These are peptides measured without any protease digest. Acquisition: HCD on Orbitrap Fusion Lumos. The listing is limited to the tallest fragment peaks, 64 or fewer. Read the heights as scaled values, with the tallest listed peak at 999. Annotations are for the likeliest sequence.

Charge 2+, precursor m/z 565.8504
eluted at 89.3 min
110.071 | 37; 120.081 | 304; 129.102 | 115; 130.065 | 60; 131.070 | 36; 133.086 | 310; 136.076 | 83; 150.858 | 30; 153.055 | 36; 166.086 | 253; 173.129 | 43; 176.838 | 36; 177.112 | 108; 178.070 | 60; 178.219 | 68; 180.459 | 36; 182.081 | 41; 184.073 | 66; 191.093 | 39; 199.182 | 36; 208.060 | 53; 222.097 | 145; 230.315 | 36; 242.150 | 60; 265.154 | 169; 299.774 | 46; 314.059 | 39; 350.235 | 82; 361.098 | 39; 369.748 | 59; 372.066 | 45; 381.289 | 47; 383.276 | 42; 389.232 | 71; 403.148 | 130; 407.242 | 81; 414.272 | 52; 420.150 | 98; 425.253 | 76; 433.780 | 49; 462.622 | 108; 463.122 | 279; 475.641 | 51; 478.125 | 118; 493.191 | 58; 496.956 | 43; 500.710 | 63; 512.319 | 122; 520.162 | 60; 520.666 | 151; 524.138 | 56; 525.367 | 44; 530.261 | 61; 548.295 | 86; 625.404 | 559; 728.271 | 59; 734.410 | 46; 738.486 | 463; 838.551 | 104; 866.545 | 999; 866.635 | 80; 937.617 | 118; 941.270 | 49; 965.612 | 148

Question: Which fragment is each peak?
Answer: y1 (166.086), y2 (265.154), b3 (383.276), b4 (512.319), b5 (625.404), b6 (738.486), b6(2+) (369.748), b7 (866.545), b7(2+) (433.780), b8 (965.612), a7 (838.551), a8 (937.617), internal LQ (242.150), imm F (120.081)

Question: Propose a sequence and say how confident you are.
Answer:
1. RIIEILQVF | 99%

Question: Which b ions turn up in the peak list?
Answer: b3, b4, b5, b6, b7 and b8.